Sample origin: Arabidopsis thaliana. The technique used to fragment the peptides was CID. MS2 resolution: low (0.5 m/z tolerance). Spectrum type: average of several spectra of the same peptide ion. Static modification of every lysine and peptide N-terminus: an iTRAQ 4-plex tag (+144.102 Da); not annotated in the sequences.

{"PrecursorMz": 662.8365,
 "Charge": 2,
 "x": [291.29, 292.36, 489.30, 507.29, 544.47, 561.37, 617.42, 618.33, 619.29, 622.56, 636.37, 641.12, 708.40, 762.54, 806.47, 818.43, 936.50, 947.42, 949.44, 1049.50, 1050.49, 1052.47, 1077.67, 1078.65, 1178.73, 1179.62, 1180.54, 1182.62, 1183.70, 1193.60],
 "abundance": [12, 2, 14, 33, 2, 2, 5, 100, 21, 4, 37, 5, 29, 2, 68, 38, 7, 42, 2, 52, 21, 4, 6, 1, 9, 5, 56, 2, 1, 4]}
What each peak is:
* 291.29 = y1
* 507.29 = y3
* 636.37 = y4
* 806.47 = y6
* 1049.50 = y8
* 618.33 = b4
* 818.43 = b6
* 947.42 = b7
* 489.30 = y3-H2O
* 1050.49 = y8+i
Proposed peptide: MNEVAEESK
Confidence in the match: firm, 99%
Mods: only the fixed ones; Formula: C49[13C]6H93N13[15N]2O20S; Calculated monoisotopic mass: 1323.6584 Da; Bond coverage: 7 of 8; From protein: Heat shock 70 kDa protein 7, chloroplastic (HSP70-7, Q9LTX9); Order not fixed by the main ion series: N2-E3